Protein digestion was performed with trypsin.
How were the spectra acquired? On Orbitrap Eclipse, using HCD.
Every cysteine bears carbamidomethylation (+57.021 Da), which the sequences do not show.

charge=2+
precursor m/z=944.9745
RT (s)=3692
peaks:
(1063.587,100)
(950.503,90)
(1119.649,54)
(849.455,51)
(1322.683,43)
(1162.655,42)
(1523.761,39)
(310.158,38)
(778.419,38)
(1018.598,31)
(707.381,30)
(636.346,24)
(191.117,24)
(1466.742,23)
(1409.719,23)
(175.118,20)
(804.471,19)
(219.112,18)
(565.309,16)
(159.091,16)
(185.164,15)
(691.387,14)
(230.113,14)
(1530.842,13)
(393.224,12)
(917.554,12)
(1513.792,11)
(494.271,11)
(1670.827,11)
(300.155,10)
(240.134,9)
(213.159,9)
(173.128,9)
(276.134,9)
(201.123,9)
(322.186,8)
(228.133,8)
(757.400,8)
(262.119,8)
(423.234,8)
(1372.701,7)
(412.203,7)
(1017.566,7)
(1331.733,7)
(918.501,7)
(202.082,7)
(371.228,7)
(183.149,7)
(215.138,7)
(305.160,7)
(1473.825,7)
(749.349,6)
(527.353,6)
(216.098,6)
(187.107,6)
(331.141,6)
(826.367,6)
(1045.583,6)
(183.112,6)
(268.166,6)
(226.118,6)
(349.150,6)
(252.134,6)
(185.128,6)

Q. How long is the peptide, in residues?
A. Residue count: 19.

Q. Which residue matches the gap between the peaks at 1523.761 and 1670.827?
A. With a residue mass of 147.068, phenylalanine (F) matches the gap of 147.066.

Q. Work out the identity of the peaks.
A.
1063.587: y(11)
950.503: y(10)
849.455: y(9)
1322.683: y(13)
1162.655: y(12)
1523.761: y(16)
778.419: y(8)
707.381: y(7)
636.346: y(6)
191.117: a(2)
1466.742: y(15)
1409.719: y(14)
175.118: y(1)
219.112: b(2)
565.309: y(5)
185.164: internal VL-CO
494.271: y(4)
1670.827: y(17)
213.159: internal VL
322.186: y(2)
262.119: internal FGG
423.234: y(3)
202.082: internal GGS
215.138: internal LT
305.160: y(2)-NH3
1045.583: y(11)-H2O
349.150: internal FGGS

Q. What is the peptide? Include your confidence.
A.
1. AFFGGSCVLTAAAAAATFR | 0.99

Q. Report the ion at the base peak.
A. What appears at m/z 1063.587 is y(11), namely the last 11 residues (LTAAAAAATFR), charge 1+.

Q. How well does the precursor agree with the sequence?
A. +2.3 ppm, based on a calculated m/z of 944.9724.

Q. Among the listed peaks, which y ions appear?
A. y1, y2, y3, y4, y5, y6, y7, y8, y9, y10, y11, y12, y13, y14, y15, y16 and y17.